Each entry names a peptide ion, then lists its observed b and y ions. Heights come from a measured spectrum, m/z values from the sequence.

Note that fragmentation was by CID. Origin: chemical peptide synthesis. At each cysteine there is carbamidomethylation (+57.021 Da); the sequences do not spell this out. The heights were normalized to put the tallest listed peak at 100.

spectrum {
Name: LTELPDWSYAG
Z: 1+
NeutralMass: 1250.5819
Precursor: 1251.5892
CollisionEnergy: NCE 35
mass/charge,int,ion
397.172,1,y4
457.266,2,b4
554.318,1,b5
583.251,4,y5
669.345,4,b6
698.278,1,y6
795.331,100,y7
855.425,29,b7
908.415,26,y8
942.457,23,b8
1037.457,6,y9
1105.520,42,b9
1138.505,1,y10
1176.557,56,b10
}

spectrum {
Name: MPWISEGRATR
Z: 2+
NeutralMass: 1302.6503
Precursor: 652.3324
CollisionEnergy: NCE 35
mass/charge,int,ion
229.101,6,b2
276.167,5,y2
280.667,4,y5++
345.188,6,y6++
347.204,9,y3
388.704,6,y7++
415.180,60,b3
445.246,22,y8++
479.234,2,b8++
503.305,4,y4
514.753,8,b9++
528.264,25,b4
538.286,88,y9++
560.326,51,y5
565.277,17,b10++
586.812,100,y10++
615.296,20,b5
689.369,9,y6
744.339,11,b6
776.401,37,y7
801.360,4,b7
889.485,23,y8
957.461,12,b8
1028.498,5,b9
1075.564,11,y9
1129.546,48,b10
1172.617,3,y10
}

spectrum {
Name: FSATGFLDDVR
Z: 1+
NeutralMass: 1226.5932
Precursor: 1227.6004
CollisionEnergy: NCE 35
mass/charge,int,ion
389.214,100,y3
407.193,2,b4
464.214,4,b5
504.241,14,y4
611.282,7,b6
617.325,14,y5
724.366,10,b7
764.394,22,y6
821.415,60,y7
839.393,11,b8
922.463,43,y8
954.420,26,b9
993.500,79,y9
1053.489,13,b10
1080.532,24,y10
}

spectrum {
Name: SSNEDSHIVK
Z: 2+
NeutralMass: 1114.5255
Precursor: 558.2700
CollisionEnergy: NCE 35
mass/charge,int,ion
175.071,2,b2
246.181,24,y2
289.114,2,b3
292.182,1,y5++
359.265,21,y3
418.157,14,b4
435.683,1,b8++
471.238,100,y8++
485.217,3,b9++
496.324,23,y4
514.754,40,y9++
533.184,21,b5
583.356,53,y5
620.216,3,b6
698.383,74,y6
757.275,17,b7
827.426,36,y7
870.359,48,b8
941.469,34,y8
969.427,83,b9
1028.501,2,y9
}

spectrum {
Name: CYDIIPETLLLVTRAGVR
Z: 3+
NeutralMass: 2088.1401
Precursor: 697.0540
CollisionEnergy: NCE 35
mass/charge,int,ion
274.187,1,y2
324.101,6,b2
330.201,1,y6++
331.209,1,y3
379.735,1,y7++
402.246,1,y4
436.277,1,y8++
439.128,16,b3
492.819,1,y9++
549.361,1,y10++
552.212,11,b4
558.347,1,y5
599.885,1,y11++
659.395,3,y6
664.406,1,y12++
665.296,15,b5
712.933,96,y13++
758.463,1,y7
762.349,1,b6
769.475,32,y14++
826.017,27,y15++
871.547,1,y8
879.977,1,b15++
883.530,100,y16++
908.487,1,b16++
958.021,1,b17++
965.062,4,y17++
984.631,1,y9
992.439,1,b8
1097.715,1,y10
1105.523,1,b9
1198.763,1,y11
1218.608,1,b10
}

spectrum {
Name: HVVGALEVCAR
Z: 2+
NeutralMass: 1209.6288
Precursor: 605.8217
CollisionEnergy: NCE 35
mass/charge,int,ion
175.119,1,y1
237.135,32,b2
246.156,1,y2
289.176,1,b6++
336.203,6,b3
374.195,1,y6++
393.224,1,b4
403.232,1,b8++
406.187,3,y3
438.224,1,y8++
464.262,6,b5
483.247,1,b9++
505.255,6,y4
537.292,1,y10++
577.346,10,b6
634.298,6,y5
706.388,5,b7
747.382,11,y6
805.457,3,b8
818.419,4,y7
875.440,27,y8
965.487,1,b9
974.509,100,y9
1036.524,2,b10
1073.577,6,y10
}

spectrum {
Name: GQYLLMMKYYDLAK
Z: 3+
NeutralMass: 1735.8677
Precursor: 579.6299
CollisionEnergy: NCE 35
mass/charge,int,ion
186.087,5,b2
218.150,1,y2
305.166,1,y5++
331.234,2,y3
349.151,3,b3
386.697,1,y6++
446.261,2,y4
450.745,1,y7++
462.235,2,b4
483.251,1,b8++
516.265,3,y8++
564.783,3,b9++
575.319,1,b5
581.785,1,y9++
609.324,2,y5
638.327,10,y10++
646.314,1,b10++
694.869,18,y11++
703.828,1,b11++
706.359,1,b6
760.370,1,b12++
772.388,5,y6
776.401,100,y12++
795.888,1,b13++
837.400,1,b7
900.483,1,y7
965.495,1,b8
1031.523,1,y8
1128.558,1,b9
}

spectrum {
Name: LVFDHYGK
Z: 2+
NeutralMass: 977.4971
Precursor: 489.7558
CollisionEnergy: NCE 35
mass/charge,int,ion
147.113,1,y1
204.134,1,y2
213.160,20,b2
252.632,1,y4++
306.661,1,b5++
360.228,2,b3
367.198,6,y3
383.680,25,y6++
388.192,1,b6++
416.703,1,b7++
433.214,10,y7++
475.255,3,b4
504.257,6,y4
612.314,3,b5
619.283,10,y5
766.352,100,y6
775.377,2,b6
832.399,3,b7
865.420,3,y7
}

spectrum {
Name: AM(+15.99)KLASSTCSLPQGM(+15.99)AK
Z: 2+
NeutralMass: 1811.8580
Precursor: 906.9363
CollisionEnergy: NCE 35
mass/charge,int,ion
347.175,5,b3
365.185,1,y3
422.207,7,y4
424.221,3,y8++
460.259,7,b4
504.236,1,y9++
527.239,2,b10++
531.296,9,b5
550.265,3,y5
554.760,5,y10++
598.276,2,y11++
618.328,12,b6
632.307,2,b12++
647.318,100,y6
677.310,4,y13++
696.336,6,b13++
705.360,5,b7
733.853,2,y14++
760.402,27,y7
797.900,21,y15++
798.365,11,b15++
806.408,7,b8
833.883,25,b16++
847.434,18,y8
871.418,25,y16++
966.438,6,b9
1007.465,19,y9
1053.470,12,b10
1108.513,21,y10
1166.554,68,b11
1195.545,21,y11
1263.607,1,b12
1282.577,41,y12
1353.614,34,y13
1391.666,9,b13
1448.687,5,b14
1466.698,13,y14
1595.723,3,b15
1666.760,4,b16
}

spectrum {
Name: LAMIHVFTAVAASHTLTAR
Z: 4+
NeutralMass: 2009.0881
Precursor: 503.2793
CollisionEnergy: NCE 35
mass/charge,int,ion
174.106,1,y3++
175.119,2,y1
185.128,58,b2
233.470,1,y6+++
246.156,1,y2
262.480,1,y7+++
281.171,1,y5++
283.660,3,b5++
309.838,5,y9+++
316.169,6,b3
333.194,8,b6++
342.861,25,y10+++
347.204,8,y3
349.701,11,y6++
366.540,11,y11+++
393.217,49,y7++
400.223,14,y12+++
406.728,16,b7++
428.735,43,y8++
429.253,26,b4
449.246,10,y13+++
457.252,29,b8++
460.288,13,y4
482.268,11,y14+++
483.927,30,b14+++
492.770,22,b9++
513.788,61,y10++
542.305,33,b10++
549.307,48,y11++
555.304,4,b16+++
561.336,14,y5
565.649,92,y16+++
566.312,44,b5
577.823,16,b11++
599.831,100,y12++
612.666,2,b18+++
613.342,3,b12++
656.858,1,b13++
665.380,10,b6
673.365,70,y13++
698.394,5,y6
722.899,29,y14++
725.387,2,b14++
785.426,5,y7
791.428,17,y15++
812.449,8,b7
832.453,1,b16++
847.970,2,y16++
856.464,3,y8
882.977,1,b17++
913.491,9,y17++
913.496,9,b8
918.495,1,b18++
927.501,2,y9
984.534,16,b9
1083.602,1,b10
}

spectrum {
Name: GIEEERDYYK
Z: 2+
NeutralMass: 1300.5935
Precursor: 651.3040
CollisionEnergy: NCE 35
mass/charge,int,ion
300.155,2,b3
310.176,11,y2
372.687,1,y5++
415.188,1,b7++
429.198,1,b4
437.209,4,y6++
473.239,55,y3
496.720,2,b8++
501.730,16,y7++
558.241,3,b5
566.251,36,y8++
578.251,1,b9++
588.266,6,y4
622.793,3,y9++
714.342,5,b6
744.367,18,y5
829.369,100,b7
873.410,17,y6
992.432,52,b8
1002.453,12,y7
1131.495,17,y8
1155.495,73,b9
}

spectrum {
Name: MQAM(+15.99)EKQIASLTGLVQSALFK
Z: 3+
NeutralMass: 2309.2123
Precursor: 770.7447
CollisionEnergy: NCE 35
mass/charge,int,ion
260.106,5,b2
283.171,2,y5++
294.181,19,y2
331.143,3,b3
347.200,3,y6++
407.265,41,y3
432.191,5,b7++
453.276,2,y8++
478.179,34,b4
478.302,34,y4
524.252,21,b9++
532.311,9,y10++
565.334,60,y5
567.768,14,b10++
607.221,10,b5
624.310,35,b11++
632.369,10,y12++
674.834,56,b12++
693.393,77,y6
703.344,27,b13++
724.430,10,y14++
735.316,33,b6
759.886,65,b14++
788.459,6,y15++
792.461,83,y7
809.421,54,b15++
852.506,6,y16++
863.375,21,b7
873.450,69,b16++
905.545,43,y8
916.966,72,b17++
917.028,72,y17++
952.484,59,b18++
962.567,95,y9
976.459,15,b8
990.545,5,y18++
1009.026,100,b19++
1026.064,18,y19++
1047.496,13,b9
1063.615,63,y10
1082.561,85,b20++
1090.093,6,y20++
1134.528,4,b10
1176.699,5,y11
1247.612,9,b11
1263.731,12,y12
1334.768,1,y13
1348.660,4,b12
1405.681,1,b13
1518.766,1,b14
}

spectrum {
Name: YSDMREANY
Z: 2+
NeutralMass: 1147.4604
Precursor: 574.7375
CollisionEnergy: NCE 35
mass/charge,int,ion
182.081,25,y1
251.103,35,b2
296.124,36,y2
326.656,1,y5++
327.139,6,b5++
366.130,22,b3
367.161,9,y3
391.661,1,b6++
392.176,1,y6++
427.179,10,b7++
449.690,3,y7++
484.201,84,b8++
493.206,9,y8++
496.204,9,y4
497.170,7,b4
652.305,30,y5
653.271,39,b5
782.314,21,b6
783.345,35,y6
853.351,99,b7
898.372,100,y7
967.394,84,b8
985.404,30,y8
}

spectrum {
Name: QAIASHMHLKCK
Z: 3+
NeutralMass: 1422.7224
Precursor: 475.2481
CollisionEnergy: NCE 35
mass/charge,int,ion
147.113,2,y1
154.075,1,y2++
200.103,5,b2
218.123,1,y3++
274.665,2,y4++
307.143,4,y2
313.187,6,b3
343.194,6,y5++
384.224,1,b4
408.715,17,y6++
435.238,5,y3
438.711,14,b8++
471.256,19,b5
477.244,6,y7++
495.253,1,b9++
520.760,21,y8++
548.323,11,y4
556.279,71,y9++
559.300,2,b10++
608.315,3,b6
612.821,64,y10++
639.316,29,b11++
648.339,100,y11++
685.381,7,y5
739.356,2,b7
816.422,2,y6
876.414,1,b8
}